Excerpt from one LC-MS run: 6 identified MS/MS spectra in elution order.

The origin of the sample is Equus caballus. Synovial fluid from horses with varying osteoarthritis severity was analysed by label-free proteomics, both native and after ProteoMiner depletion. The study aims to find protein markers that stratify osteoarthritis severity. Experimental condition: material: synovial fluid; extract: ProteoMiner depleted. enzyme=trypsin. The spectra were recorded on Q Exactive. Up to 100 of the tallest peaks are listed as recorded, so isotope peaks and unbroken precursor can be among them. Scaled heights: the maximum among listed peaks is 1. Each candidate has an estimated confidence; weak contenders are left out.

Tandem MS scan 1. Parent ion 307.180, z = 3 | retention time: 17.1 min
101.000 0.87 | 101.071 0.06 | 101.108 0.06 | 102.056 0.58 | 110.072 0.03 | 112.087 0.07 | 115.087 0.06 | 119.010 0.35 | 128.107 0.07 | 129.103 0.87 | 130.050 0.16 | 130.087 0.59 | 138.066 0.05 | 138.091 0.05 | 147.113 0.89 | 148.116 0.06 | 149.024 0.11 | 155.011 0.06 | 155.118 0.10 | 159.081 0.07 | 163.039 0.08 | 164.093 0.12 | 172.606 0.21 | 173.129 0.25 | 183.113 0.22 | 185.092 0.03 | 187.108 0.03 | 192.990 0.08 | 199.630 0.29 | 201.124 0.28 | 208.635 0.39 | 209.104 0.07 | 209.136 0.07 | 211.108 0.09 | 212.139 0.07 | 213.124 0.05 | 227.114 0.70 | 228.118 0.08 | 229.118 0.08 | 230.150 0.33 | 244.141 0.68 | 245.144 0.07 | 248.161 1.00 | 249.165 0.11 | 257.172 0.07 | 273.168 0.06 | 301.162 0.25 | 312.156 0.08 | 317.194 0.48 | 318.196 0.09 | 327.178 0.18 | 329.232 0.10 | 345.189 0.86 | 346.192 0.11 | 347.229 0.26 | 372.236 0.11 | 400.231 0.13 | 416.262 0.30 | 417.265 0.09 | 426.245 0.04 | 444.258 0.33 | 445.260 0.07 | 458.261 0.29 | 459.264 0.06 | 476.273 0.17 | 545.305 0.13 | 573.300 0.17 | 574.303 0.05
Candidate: SRTVEVTK
Confidence: 0.99
Explained intensity: 72%
Cleavages seen: 6 of 7
Residues whose order the peaks leave open: S1-R2
Peak assignments: immonium K (101.108); immonium E (102.056); immonium R-NH3 (112.087); y1-H2O (129.103); y1-NH3 (130.087); y1 (147.113); y1 13C (148.116); b3-H2O^2 (164.093); TV-CO internal (173.129); TV-H2O internal (183.113); TV internal (201.124); VE-H2O internal (211.108); b2-NH3 (227.114); b2-NH3 13C (228.118); VE internal (229.118); y2-H2O (230.150); b2 (244.141); b2 13C (245.144); y2 (248.161); y2 13C (249.165); a3 (317.194); a3 13C (318.196); b3-H2O (327.178); b3 (345.189); b3 13C (346.192); y3 (347.229); a4 (416.262); a4 13C (417.265); b4-H2O (426.245); b4 (444.258); b4 13C (445.260); y4-H2O (458.261); y4-H2O 13C (459.264); y4 (476.273); a5 (545.305); b5 (573.300); b5 13C (574.303)

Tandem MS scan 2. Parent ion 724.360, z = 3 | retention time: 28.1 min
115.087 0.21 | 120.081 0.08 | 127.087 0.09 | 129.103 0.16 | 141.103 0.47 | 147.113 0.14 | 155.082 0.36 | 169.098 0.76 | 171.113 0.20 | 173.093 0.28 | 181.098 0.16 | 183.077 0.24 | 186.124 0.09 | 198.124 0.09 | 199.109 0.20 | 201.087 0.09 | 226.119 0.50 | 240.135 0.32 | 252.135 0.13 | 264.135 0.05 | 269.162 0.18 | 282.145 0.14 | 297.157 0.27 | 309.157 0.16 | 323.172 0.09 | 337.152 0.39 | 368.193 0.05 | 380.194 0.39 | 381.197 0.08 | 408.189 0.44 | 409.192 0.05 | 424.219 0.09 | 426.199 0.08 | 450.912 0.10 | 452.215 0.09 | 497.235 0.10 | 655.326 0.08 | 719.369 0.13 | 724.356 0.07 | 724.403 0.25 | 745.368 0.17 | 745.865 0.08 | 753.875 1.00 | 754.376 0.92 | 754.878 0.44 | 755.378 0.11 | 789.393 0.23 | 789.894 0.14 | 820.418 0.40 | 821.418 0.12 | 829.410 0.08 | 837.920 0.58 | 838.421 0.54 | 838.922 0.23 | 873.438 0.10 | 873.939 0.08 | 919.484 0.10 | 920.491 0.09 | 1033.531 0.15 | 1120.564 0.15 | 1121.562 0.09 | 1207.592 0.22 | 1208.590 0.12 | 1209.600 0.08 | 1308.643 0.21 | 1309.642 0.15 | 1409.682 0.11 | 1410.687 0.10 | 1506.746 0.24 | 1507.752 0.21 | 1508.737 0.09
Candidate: EAGPAAPAPTTSSNVTSERAEK
Confidence: 0.99
Explained intensity: 84%
Cleavages seen: 14 of 21
Residues whose order the peaks leave open: E1-A2, G3-A5, S17-E21
Peak assignments: GP-CO internal (127.087); y1-H2O (129.103); PA-CO internal (141.103); y1 (147.113); GP internal (155.082); PA internal (169.098); PT-CO internal (171.113); a2 (173.093); PT-H2O internal (181.098); b2-H2O (183.077); PT internal (199.109); b2 (201.087); AGP internal (226.119); PAA internal (240.135); AGPA internal (297.157); b4-H2O (337.152); b5-H2O (408.189); b5-H2O 13C (409.192); b5 (426.199); b6 (497.235); y6 (719.369); precursor^3 (724.356); y14-NH3^2 (745.368); y14-NH3^2 13C (745.865); y14^2 (753.875); y14^2 13C (754.376); y14^2 13C2 (754.878); y14^2 13C3 (755.378); y15^2 (789.393); y15^2 13C (789.894); y7 (820.418); y7 13C (821.418); y16-NH3^2 (829.410); y16^2 (837.920); y16^2 13C (838.421); y16^2 13C2 (838.922); y17^2 (873.438); y17^2 13C (873.939); y8 (919.484); y8 13C (920.491); y9 (1033.531); y10 (1120.564); y10 13C (1121.562); y11 (1207.592); y11 13C (1208.590); y11 13C2 (1209.600); y12 (1308.643); y12 13C (1309.642); y13 (1409.682); y13 13C (1410.687); y14 (1506.746); y14 13C (1507.752)

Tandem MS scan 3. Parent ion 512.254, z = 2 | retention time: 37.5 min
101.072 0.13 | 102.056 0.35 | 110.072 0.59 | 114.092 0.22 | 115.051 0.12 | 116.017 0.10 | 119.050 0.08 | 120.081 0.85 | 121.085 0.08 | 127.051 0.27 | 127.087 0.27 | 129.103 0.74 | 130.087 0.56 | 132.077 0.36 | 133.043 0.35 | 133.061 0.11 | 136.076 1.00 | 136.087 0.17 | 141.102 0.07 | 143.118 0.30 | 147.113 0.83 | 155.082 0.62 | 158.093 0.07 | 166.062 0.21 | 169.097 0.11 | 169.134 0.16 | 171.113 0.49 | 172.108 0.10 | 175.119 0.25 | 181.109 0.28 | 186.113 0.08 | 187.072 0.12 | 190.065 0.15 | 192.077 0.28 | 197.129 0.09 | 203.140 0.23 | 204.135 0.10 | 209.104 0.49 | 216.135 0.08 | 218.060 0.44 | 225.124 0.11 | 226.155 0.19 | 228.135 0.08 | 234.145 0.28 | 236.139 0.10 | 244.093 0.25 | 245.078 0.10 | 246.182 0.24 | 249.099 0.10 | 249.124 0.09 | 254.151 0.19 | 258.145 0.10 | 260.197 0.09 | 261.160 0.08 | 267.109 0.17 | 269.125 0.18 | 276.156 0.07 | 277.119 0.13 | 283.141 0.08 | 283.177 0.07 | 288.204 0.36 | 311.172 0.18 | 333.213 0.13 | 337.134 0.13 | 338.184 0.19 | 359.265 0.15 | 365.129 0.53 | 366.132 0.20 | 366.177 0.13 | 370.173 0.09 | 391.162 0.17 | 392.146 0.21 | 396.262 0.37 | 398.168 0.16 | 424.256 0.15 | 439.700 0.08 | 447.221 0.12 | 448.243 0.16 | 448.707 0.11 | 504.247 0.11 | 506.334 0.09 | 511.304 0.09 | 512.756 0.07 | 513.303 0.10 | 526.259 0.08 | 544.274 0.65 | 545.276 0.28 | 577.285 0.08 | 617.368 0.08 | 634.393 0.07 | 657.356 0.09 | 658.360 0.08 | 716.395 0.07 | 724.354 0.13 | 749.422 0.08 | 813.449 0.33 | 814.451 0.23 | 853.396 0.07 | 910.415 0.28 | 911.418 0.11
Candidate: LGEFEDVSK
Confidence: 0.99
Explained intensity: 27%
Cleavages seen: 8 of 8
Residues whose order the peaks leave open: none
Peak assignments: immonium E (102.056); immonium F (120.081); immonium F 13C (121.085); y1-H2O (129.103); y1-NH3 (130.087); a2 (143.118); y1 (147.113); b2 (171.113); y2-H2O (216.135); y2 (234.145); y3 (333.213); FED internal (392.146); b4 (447.221); y4 (448.243); y5 (577.285); y6 (724.354); y7 (853.396); y8 (910.415); y8 13C (911.418)

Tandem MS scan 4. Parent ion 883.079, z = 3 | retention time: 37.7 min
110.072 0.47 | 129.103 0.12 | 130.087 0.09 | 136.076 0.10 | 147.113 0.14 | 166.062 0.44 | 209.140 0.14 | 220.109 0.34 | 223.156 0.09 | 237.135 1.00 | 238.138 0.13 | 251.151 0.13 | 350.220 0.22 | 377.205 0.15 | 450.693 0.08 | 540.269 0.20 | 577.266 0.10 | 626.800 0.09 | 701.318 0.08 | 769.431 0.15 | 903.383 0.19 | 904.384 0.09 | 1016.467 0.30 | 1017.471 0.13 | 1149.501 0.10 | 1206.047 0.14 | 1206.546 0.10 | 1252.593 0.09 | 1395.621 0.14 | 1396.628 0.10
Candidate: VHLSDSERNVDPAEEDTNVYTEK
Confidence: 0.90
Explained intensity: 66%
Cleavages seen: 6 of 22
Residues whose order the peaks leave open: V1-H2, S4-D11, P12-V19, T21-E22
Peak assignments: immonium H (110.072); y1-H2O (129.103); y1-NH3 (130.087); immonium Y (136.076); y1 (147.113); a2 (209.140); HL-CO internal (223.156); b2 (237.135); b2 13C (238.138); HL internal (251.151); b3 (350.220); y3 (377.205); y4 (540.269); b11^2 (626.800); y20^2 (1149.501); y21^2 (1206.047); y21^2 13C (1206.546); b11 (1252.593); y12 (1395.621); y12 13C (1396.628)

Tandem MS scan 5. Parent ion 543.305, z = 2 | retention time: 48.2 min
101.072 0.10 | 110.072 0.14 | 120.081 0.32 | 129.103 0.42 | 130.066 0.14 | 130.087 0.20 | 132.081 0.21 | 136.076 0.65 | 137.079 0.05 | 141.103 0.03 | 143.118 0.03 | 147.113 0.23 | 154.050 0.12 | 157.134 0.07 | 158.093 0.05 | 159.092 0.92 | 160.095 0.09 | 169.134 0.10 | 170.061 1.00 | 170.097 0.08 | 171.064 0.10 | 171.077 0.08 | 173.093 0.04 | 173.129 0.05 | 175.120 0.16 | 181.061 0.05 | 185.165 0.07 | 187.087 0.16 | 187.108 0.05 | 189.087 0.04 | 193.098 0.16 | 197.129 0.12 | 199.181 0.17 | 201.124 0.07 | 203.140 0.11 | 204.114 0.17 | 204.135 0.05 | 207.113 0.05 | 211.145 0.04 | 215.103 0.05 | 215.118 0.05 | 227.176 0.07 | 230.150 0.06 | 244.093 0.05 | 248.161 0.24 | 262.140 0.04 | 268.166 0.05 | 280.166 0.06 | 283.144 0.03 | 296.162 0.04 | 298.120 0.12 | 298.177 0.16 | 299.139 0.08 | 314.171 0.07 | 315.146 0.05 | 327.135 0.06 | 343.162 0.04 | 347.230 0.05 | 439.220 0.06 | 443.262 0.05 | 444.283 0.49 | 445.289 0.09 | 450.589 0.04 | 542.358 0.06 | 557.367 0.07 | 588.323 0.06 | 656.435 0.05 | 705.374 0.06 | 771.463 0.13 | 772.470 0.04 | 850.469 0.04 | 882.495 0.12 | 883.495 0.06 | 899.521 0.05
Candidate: WQDVLPVTK
Confidence: 0.99
Explained intensity: 40%
Cleavages seen: 8 of 8
Residues whose order the peaks leave open: none
Peak assignments: immonium Q (101.072); y1-H2O (129.103); y1-NH3 (130.087); y1 (147.113); immonium W (159.092); immonium W 13C (160.095); y2-H2O (230.150); y2 (248.161); PVT-H2O internal (280.166); b2-NH3 (298.120); PVT internal (298.177); b2 (315.146); QDV internal (343.162); y3 (347.230); y4 (444.283); y4 13C (445.289); y5 (557.367); y6 (656.435); y7 (771.463); y7 13C (772.470); y8-NH3 (882.495); y8-NH3 13C (883.495); y8 (899.521)

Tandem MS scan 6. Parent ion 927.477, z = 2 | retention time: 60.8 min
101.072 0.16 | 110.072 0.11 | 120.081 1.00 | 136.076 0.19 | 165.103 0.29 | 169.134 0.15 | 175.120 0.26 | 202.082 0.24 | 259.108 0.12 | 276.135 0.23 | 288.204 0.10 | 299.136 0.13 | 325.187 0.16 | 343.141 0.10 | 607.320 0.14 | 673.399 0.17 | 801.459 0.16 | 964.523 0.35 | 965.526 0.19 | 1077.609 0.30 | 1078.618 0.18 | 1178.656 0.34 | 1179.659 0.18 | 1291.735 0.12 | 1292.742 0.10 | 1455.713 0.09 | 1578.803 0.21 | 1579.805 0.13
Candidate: FQDGDLTLYQSNAILR
Confidence: 0.99
Explained intensity: 80%
Cleavages seen: 9 of 15
Residues whose order the peaks leave open: F1-Q2, D3-D5, S11-I14
Peak assignments: immonium Q (101.072); immonium F (120.081); immonium Y (136.076); y1 (175.120); SN internal (202.082); b2-NH3 (259.108); b2 (276.135); y2 (288.204); y6 (673.399); y7 (801.459); y8 (964.523); y8 13C (965.526); y9 (1077.609); y9 13C (1078.618); y10 (1178.656); y10 13C (1179.659); y11 (1291.735); y11 13C (1292.742); y14 (1578.803); y14 13C (1579.805)